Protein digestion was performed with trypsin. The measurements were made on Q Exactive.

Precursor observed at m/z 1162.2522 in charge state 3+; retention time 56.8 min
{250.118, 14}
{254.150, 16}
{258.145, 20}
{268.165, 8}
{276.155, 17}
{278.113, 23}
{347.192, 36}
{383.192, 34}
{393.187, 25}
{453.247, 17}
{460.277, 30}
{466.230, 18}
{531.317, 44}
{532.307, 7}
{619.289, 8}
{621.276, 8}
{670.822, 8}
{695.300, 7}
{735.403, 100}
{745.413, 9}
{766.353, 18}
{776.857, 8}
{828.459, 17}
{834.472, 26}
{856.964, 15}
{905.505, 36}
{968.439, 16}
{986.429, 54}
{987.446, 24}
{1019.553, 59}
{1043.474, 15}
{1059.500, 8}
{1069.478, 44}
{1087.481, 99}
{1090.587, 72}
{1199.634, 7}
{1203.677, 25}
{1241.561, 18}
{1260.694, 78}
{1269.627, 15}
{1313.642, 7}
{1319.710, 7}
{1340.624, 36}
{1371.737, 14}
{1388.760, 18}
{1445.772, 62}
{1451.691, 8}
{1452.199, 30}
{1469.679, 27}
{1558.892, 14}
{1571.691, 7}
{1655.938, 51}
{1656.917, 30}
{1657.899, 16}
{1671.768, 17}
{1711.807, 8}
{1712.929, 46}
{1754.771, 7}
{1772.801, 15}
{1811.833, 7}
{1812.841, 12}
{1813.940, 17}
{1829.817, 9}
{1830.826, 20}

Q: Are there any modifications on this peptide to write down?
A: Negative.

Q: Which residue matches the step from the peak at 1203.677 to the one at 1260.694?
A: A gap of 57.017 fits glycine (G), residue mass 57.021.

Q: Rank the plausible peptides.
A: {"TPGHPEFGYTPGVETTTGPLGQGLANAVGFALAEK": "99%"}

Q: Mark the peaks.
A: [(735.403, "y_7"), (1087.481, "b_10"), (1260.694, "y_13"), (1090.587, "y_11"), (1445.772, "y_15"), (1019.553, "y_10"), (986.429, "b_9"), (1712.929, "y_18"), (1069.478, "b_10-H2O"), (531.317, "y_5"), (347.192, "y_3"), (905.505, "y_9"), (1340.624, "b_13"), (383.192, "internal PGVE"), (460.277, "y_4"), (1469.679, "b_14"), (834.472, "y_8"), (1203.677, "y_12"), (393.187, "b_4"), (258.145, "y_2-H2O"), (1388.760, "y_14"), (766.353, "b_7"), (1241.561, "b_12"), (276.155, "y_2"), (828.459, "y_17^2+"), (453.247, "internal PLGQG"), (1671.768, "b_16"), (968.439, "b_9-H2O"), (254.150, "internal PGV"), (856.964, "y_18^2+"), (1772.801, "b_17"), (1371.737, "y_14-NH3"), (1812.841, "b_18-H2O isotope"), (1829.817, "b_18"), (268.165, "internal GPL"), (621.276, "b_12^2+"), (619.289, "b_6"), (776.857, "b_15-H2O^2+"), (670.822, "b_13^2+"), (1811.833, "b_18-H2O"), (695.300, "internal PEFGYT"), (1199.634, "y_25^2+")]

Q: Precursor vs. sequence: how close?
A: The calculated m/z comes out at 1162.2510, for an error of +1.1 ppm.

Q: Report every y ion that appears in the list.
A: y2, y3, y4, y5, y7, y8, y9, y10, y11, y12, y13, y14, y15, y17, y18 and y25.

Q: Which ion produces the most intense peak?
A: m/z 735.403, ion y_7, the last 7 residues (GFALAEK), charge 1+.